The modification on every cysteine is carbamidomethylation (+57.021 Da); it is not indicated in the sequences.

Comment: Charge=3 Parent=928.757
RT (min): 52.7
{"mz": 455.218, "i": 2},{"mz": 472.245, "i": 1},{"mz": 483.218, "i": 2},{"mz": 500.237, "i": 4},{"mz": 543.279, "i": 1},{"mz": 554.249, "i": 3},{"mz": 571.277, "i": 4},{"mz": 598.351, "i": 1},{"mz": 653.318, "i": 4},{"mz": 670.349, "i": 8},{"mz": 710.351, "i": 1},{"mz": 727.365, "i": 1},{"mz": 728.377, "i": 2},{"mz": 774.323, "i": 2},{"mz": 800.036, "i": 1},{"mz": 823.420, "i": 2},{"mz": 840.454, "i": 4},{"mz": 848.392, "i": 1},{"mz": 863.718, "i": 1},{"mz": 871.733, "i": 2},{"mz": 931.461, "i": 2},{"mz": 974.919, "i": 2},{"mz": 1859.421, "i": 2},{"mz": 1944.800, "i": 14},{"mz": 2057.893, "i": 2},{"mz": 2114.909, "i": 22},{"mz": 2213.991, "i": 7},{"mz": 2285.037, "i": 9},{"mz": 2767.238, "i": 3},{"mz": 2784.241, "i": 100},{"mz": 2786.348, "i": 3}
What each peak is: y15^2 = 774.32; y19 = 1944.80; y20 = 2057.89; y21 = 2114.91; y22 = 2213.99; y23 = 2285.04; y27^3 = 871.73; b6 = 500.24; b7 = 571.28; b8 = 670.35; b9 = 727.37; b10 = 840.45; b6-17 = 483.22; b7-17 = 554.25; b8-17 = 653.32; b9-17 = 710.35; b10-17 = 823.42; parent = 2784.24
Rank 1: GNASGLAVGLPDGQMGNSEVGHMNMGAGR [60%]
Measured neutral mass: 2783.249 Da

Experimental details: Cleaved with trypsin.